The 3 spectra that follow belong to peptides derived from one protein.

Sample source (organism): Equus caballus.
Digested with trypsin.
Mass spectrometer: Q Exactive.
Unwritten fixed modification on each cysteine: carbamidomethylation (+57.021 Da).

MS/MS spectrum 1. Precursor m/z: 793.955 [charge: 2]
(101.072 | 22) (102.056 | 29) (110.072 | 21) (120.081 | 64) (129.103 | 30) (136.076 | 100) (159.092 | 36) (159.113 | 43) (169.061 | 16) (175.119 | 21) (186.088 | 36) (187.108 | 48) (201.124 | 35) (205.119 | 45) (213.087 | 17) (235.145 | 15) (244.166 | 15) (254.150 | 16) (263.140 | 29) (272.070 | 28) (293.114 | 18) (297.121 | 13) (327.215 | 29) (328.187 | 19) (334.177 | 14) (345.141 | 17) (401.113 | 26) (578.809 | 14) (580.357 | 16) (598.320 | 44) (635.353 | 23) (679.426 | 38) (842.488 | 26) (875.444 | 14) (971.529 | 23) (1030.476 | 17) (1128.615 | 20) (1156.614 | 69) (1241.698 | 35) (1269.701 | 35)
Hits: {"GLRPGVVYEGQLISV": "99%"}
Assigned peaks: 101.072 immonium Q, 102.056 immonium E, 136.076 immonium Y, 187.108 y2-H2O, 205.119 y2, 254.150 int. PGV, 327.215 b3, 578.809 b11²⁺, 580.357 b6, 635.353 b12²⁺, 679.426 b7, 842.488 b8, 971.529 b9, 1128.615 a11, 1156.614 b11, 1241.698 a12, 1269.701 b12

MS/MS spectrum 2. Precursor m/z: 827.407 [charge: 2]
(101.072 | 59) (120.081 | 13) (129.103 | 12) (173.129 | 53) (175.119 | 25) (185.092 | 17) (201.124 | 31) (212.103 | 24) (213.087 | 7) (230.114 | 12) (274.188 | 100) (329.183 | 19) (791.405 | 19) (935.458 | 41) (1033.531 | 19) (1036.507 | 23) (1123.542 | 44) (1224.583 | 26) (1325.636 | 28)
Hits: {"SLQTTSTGSGPFTDVR": "90%"}
Assigned peaks: 101.072 immonium Q, 120.081 immonium F, 173.129 a2, 175.119 y1, 201.124 b2, 212.103 int. QT-H2O, 230.114 int. QT, 274.188 y2, 329.183 b3, 791.405 y7, 935.458 y9, 1036.507 y10, 1123.542 y11, 1224.583 y12, 1325.636 y13

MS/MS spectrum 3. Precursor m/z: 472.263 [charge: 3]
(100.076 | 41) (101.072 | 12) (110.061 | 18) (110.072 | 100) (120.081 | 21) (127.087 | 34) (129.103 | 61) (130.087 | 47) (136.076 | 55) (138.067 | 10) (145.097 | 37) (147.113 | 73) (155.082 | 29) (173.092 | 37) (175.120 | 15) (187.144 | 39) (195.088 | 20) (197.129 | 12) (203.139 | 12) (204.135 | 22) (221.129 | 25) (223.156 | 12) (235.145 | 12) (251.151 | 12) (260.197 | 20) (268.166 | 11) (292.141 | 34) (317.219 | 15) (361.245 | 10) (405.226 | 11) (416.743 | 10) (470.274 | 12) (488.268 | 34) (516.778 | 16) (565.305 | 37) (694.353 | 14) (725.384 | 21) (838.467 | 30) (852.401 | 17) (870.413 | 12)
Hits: {"ATIPGHLNSYTIK": "99%"}
Assigned peaks: 110.072 immonium H, 129.103 y1-H2O, 130.087 y1-NH3, 136.076 immonium Y, 145.097 a2, 147.113 y1, 155.082 b2-H2O, 173.092 b2, 195.088 int. GH, 223.156 int. HL-CO, 251.151 int. HL, 260.197 y2, 268.166 b3-H2O, 292.141 int. PGH, 361.245 y3, 405.226 int. IPGH, 488.268 y8²⁺, 516.778 y9²⁺, 565.305 y10²⁺, 725.384 y6, 838.467 y7

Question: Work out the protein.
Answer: Fibronectin (FN1, Q28377).